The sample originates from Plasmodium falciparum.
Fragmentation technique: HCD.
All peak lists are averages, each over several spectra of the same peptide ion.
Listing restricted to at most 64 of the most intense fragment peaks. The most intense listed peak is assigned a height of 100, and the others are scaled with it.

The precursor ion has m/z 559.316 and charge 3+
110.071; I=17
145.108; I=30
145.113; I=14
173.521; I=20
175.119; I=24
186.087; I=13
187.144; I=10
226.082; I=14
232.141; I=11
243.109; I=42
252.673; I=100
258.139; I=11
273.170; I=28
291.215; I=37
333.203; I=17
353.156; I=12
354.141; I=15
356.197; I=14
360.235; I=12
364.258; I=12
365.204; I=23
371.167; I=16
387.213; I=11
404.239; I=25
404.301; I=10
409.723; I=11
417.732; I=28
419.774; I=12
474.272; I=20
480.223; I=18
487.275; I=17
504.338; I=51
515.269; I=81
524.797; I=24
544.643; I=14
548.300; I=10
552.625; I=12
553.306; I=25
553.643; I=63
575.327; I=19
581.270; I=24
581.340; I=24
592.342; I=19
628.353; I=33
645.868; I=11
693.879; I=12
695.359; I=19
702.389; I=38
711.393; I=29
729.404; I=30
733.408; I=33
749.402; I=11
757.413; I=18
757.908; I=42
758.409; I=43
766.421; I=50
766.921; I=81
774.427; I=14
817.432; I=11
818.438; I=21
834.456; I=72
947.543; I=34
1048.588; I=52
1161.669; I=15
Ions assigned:
175.119 y1 +R
232.141 y2 +G
504.338 y3 +K(itraq4)
252.673 y3++
733.408 y5 +ND
834.456 y6 +T
417.732 y6++
947.543 y7 +I
474.272 y7++
1048.588 y8 +T
524.797 y8++
1161.669 y9 +I
581.340 y9++
702.389 y11++ +NQ
273.170 b1 +(itraq4)-Q
387.213 b2 +N
515.269 b3 +Q
628.353 b4 +I
729.404 b5 +T
817.432 y6-NH3
693.879 y11-NH3++
711.393 b5-H2O
487.275 a3
553.643 prec-NH3+++
243.109 internal NQ
356.197 internal NQI
145.108 whole tag
Candidates: {"(itraq4)-QNQITITNDK(itraq4)GR": "99%"}
Modified residues: an iTRAQ 4-plex tag on the N-terminus and an iTRAQ 4-plex tag on K10
Chemical formula: C64[13C]6H122N22[15N]2O23
Matched intensity: 55%
Stretches of unproven order: N8-D9